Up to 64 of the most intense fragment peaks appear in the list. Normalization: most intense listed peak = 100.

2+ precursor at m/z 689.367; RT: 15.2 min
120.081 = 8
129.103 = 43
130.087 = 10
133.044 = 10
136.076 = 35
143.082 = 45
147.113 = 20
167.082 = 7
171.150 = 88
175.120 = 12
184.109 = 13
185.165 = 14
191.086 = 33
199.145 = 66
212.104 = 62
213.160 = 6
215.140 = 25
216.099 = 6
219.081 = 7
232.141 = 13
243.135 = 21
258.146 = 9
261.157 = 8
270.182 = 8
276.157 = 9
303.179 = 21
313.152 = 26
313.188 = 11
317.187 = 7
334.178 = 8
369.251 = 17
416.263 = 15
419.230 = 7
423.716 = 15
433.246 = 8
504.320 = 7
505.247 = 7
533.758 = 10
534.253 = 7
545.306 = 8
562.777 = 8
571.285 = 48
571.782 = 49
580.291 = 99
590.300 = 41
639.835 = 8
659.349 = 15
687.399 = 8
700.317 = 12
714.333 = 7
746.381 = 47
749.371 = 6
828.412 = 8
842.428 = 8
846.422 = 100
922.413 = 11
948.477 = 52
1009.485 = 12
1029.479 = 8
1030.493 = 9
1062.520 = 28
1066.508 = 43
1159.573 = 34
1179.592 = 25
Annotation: y1 (147.113), y2 (276.157), y6 (749.371), y7 (846.422), y7++ (423.716), y8 (1009.485), y8++ (505.247), y9 (1066.508), y9++ (533.758), y10 (1179.592), y10++ (590.300), y11++ (639.835), b2 (199.145), b4 (369.251), y1-H2O (129.103), y1-NH3 (130.087), y2-H2O (258.146), y7-H2O (828.412), a2 (171.150), internal VIG (270.182), internal PSK (313.188), internal IGY (334.178), internal VIGY (433.246), internal PSKEEE (700.317), immonium Y (136.076)
Best hit: VVIGYPSKEEEK
Conf.: near certain
Mods: none; Calculated monoisotopic mass: 1376.7187 Da; Intensity explained: 43%; Bonds covered: 8 of 11; Observed mass: 1376.719 Da; Order not shown by the fragments: S7-E10

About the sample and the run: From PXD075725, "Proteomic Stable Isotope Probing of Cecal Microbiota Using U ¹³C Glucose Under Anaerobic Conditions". Recorded for this sample: organism: mouse cecal microbiota; treatment: 100% U-13C glucose labelling; medium: deoxygenated M9 medium with 0.3 g/L sodium thioglycolate; setting: anaerobic incubation. Enzyme used for proteolysis: trypsin. Instrument = Orbitrap Fusion Lumos; fragmentation = HCD.